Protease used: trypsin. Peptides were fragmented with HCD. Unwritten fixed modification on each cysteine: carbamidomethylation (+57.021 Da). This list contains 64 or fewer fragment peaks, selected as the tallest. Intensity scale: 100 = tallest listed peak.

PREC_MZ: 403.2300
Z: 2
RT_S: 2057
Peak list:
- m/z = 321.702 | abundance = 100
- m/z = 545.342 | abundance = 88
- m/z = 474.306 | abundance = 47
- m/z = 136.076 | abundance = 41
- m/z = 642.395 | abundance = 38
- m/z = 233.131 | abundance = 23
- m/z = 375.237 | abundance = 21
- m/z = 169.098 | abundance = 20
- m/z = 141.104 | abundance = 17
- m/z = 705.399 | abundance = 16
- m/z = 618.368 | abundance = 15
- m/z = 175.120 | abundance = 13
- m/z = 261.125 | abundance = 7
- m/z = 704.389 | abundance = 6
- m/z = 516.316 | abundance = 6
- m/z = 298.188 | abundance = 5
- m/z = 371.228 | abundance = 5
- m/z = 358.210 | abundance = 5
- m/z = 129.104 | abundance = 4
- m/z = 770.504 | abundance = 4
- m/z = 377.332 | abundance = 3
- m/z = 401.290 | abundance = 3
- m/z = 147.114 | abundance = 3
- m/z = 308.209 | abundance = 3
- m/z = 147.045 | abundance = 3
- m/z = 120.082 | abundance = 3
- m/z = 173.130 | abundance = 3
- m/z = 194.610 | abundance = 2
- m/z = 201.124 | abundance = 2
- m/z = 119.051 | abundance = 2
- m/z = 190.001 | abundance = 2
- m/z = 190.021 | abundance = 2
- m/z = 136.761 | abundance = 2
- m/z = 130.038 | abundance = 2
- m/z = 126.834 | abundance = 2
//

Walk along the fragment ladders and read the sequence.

Precursor neutral mass is 804.445 Da (m/z 403.2300, charge state 2+).

Beginning at water plus a proton (19.018), read the y ions from the C-terminus:
y1 175.120: +156.102 = R
y3 375.237: +200.117 = a gap that could be L/I + S, or T + V
y4 474.306: +99.069 = V
y5 545.342: +71.036 = A
y6 642.395: +97.053 = P
Whole peptide (MH+) minus the last y ion: 163.06 = Y

The steps fix YPAV(200.117 Da)R, where a mass stands for residues that they leave open.

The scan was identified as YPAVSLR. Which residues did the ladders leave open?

200.117 = SL (calculated 200.116)
The peptide's calculated mass is 804.449 Da.

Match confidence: probable
Annotation: {"175.12": "y1", "375.24": "y3", "474.31": "y4", "545.34": "y5", "642.40": "y6", "321.70": "y6++", "261.13": "b2", "358.21": "y3-NH3", "233.13": "a2", "141.10": "int PA-CO", "169.10": "int PA", "173.13": "int SL-CO", "201.12": "int SL", "371.23": "int AVSL", "136.08": "imm. Y"}